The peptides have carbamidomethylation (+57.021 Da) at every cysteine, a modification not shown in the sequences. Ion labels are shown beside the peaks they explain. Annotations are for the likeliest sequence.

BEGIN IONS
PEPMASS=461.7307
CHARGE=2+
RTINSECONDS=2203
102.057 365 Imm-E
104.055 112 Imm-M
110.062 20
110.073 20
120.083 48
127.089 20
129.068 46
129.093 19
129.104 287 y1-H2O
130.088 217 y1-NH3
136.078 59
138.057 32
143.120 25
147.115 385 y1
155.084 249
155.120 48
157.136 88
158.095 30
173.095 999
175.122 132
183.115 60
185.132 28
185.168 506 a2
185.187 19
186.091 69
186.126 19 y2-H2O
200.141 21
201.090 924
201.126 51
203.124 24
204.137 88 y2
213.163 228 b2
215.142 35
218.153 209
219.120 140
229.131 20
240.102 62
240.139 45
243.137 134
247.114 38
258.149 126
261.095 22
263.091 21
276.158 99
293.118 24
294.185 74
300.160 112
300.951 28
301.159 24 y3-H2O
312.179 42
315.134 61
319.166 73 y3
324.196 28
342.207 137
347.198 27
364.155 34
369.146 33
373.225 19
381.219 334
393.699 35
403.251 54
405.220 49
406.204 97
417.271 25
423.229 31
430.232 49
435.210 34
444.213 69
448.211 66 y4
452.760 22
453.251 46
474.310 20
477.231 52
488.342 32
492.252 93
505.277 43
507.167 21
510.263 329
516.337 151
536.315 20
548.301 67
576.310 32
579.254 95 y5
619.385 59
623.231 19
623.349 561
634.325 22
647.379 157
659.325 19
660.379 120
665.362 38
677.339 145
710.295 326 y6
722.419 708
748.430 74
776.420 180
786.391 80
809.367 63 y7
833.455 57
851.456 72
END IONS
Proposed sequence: LVMMEDGK [99%]
Modified residues: none
Calculated mass: 921.4300 Da
Mass error: +18.3 ppm
Matched intensity: 25%
Bond coverage: 7 of 7
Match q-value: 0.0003
Order not shown by the fragments: none
Likely co-fragmented peptide: AEVLEYAK (2+, m/z 461.75): b2 201.090, y2 218.153, b3 300.160, y3 381.219, y4 510.263, y5 623.349, y6 722.419

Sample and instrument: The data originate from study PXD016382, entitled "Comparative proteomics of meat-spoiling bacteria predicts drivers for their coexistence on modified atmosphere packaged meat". Sample details: material: bacterial cells; medium: meat simulation medium; time: exponential growth phase. The digest was prepared with trypsin. Spectra were recorded on Q Exactive HF-X using HCD fragmentation.